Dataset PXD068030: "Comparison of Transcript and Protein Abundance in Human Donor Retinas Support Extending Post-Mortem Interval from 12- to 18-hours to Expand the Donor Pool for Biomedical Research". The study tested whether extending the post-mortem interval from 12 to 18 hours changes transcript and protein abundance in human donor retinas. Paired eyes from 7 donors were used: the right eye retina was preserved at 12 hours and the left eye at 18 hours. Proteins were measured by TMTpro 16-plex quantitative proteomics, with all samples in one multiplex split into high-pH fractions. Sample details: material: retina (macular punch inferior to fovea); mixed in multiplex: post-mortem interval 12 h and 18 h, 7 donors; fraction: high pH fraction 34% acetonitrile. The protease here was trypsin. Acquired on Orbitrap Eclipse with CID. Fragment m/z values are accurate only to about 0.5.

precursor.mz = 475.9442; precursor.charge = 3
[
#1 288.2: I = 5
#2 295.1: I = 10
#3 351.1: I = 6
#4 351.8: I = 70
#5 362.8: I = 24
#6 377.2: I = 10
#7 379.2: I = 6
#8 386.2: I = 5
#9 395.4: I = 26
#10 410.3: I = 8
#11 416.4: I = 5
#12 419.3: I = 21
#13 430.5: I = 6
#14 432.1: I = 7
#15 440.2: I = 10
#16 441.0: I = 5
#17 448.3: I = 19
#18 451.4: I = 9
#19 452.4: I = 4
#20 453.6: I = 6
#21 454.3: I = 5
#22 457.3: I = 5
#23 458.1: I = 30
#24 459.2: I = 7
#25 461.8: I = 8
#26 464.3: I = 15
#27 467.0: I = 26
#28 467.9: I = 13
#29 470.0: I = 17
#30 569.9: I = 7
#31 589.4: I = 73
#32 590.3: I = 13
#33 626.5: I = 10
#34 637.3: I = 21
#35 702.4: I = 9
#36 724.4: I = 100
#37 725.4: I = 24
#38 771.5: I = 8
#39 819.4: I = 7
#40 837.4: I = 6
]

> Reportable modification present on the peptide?
Yes. On the peptide: a TMTpro tag on the N-terminus.

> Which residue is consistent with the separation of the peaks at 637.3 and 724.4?
Spacing 87.1 -> serine (S), residue mass 87.0.

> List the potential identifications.
#1 [TMTpro]-GNILSYWIR (confidence 99%)

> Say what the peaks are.
| m/z | ion |
|---|---|
| 288.2 | y2 |
| 351.8 | b4(2+) |
| 362.8 | y5(2+) |
| 386.2 | b5-H2O(2+) |
| 395.4 | b5(2+) |
| 410.3 | y6-H2O(2+) |
| 419.3 | y6(2+) |
| 448.3 | a2 |
| 457.3 | y3-NH3 |
| 470.0 | parent-H2O(3+) |
| 569.9 | b7(2+) |
| 589.4 | b3 |
| 590.3 | b3 13C |
| 626.5 | b8(2+) |
| 637.3 | y4 |
| 702.4 | b4 |
| 724.4 | y5 |
| 725.4 | y5 13C |
| 771.5 | b5-H2O |
| 819.4 | y6-H2O |
| 837.4 | y6 |